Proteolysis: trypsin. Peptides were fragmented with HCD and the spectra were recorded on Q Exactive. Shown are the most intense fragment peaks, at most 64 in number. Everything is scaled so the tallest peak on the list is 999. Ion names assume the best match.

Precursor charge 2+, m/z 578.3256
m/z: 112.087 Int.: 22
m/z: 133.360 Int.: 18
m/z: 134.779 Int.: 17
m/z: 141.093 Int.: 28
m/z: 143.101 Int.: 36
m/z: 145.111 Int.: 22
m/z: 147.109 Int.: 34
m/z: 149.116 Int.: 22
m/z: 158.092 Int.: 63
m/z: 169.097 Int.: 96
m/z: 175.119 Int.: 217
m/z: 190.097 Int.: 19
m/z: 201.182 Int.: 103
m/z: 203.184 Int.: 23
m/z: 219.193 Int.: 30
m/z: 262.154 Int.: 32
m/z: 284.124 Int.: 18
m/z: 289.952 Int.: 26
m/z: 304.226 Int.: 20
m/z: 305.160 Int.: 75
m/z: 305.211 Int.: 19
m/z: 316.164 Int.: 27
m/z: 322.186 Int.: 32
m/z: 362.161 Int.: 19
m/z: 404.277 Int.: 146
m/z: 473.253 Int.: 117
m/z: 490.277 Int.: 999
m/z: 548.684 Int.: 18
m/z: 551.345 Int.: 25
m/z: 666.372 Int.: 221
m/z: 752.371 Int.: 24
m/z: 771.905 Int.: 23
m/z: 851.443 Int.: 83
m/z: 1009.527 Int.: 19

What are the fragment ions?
{"y1 +R": 175.119, "y2 +F": 322.186, "y4 +PA": 490.277, "y6 +FD": 752.371, "b1 +(+304.21)-V": 404.277, "b2 +F": 551.345, "b3 +D": 666.372, "y1-17": 158.092, "y2-17": 305.160, "y4-17": 473.253, "internal-PA": 169.097, "internal-DPA": 284.124, "internal-PAF": 316.164, "immonium R-17": 112.087, "intact tag": 305.211}

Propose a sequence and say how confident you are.
1) (+304.21)-VFDPAFR, fairly confident

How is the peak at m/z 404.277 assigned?
mz=404.277; ion=b1; description=the first residue (V), charge 1+

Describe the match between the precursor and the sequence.
theoretical_mz=578.3268; error=-2.1 ppm.

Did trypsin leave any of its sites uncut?
No site was missed.

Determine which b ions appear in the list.
b1, b2 and b3.